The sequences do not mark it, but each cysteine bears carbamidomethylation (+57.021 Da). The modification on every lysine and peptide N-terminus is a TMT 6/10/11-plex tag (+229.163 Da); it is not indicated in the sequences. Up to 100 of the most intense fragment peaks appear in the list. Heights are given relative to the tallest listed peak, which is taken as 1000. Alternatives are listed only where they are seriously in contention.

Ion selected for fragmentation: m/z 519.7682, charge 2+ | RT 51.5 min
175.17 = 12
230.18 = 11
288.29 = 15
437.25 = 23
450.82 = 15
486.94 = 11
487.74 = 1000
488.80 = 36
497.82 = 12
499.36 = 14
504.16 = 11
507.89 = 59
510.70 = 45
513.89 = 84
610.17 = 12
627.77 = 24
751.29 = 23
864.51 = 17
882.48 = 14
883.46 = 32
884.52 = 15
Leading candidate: EGM[Oxidation]MGLR
Match probability: 55%
Competing matches: EGMM[Oxidation]GLR, probability 35%
These differ only in where the modification sits.
Peak annotations for the first candidate:
  510.70 p-H2O(2+)
  751.29 b5
  864.51 b6
  288.29 y2
  175.17 y1

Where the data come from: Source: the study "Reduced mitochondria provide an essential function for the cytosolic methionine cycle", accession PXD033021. The specimen is from Paratrimastix pyriformis. Sample conditions: material: cells; tmt channels: differential centrifugation subcellular fractions (LOPIT). Protein cleavage by trypsin. Fragmentation by CID; spectra measured on Orbitrap Fusion. Fragment m/z values are accurate only to about 0.5.